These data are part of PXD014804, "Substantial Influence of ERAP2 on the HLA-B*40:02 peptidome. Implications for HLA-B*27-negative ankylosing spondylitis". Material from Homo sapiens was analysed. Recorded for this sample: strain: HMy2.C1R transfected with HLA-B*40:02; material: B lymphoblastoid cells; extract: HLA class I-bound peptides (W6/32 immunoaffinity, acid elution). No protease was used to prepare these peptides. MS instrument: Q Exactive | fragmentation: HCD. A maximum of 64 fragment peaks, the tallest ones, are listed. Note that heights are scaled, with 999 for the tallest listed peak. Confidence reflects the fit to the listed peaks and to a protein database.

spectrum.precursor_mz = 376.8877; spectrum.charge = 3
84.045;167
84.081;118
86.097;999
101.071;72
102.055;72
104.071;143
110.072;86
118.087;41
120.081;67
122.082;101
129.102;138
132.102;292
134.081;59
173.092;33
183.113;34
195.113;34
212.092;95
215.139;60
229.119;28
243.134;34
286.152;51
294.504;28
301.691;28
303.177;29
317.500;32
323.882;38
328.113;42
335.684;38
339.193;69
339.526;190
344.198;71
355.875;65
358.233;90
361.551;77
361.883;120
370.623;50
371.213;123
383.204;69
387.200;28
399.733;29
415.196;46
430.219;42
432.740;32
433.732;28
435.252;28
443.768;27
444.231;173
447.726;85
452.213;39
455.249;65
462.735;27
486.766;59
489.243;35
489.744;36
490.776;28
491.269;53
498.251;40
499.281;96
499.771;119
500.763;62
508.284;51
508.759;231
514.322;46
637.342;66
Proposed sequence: REDRLKAQL (confidence 99%)
PTMs: none | Molecular formula: C47H85N17O15 | Calculated monoisotopic mass: 1127.6411 Da | Mass error: +0.1 ppm | Matched intensity: 39% | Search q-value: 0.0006 | Taxon: Homo sapiens | Neutral mass: 1127.641 Da | Stretches of unproven order: R1-E2, D3-L5
Fragment matches: y1 (132.10), b2 (286.15), b5 2+ (335.68), b6 2+ (399.73), b7 2+ (435.25), b8 2+ (499.28), y2-NH3 (243.13), prec-NH3 3+ (371.21), immonium E-H2O (84.05), immonium K-NH3 (84.08), immonium L/I (86.10), immonium Q (101.07), immonium E (102.06)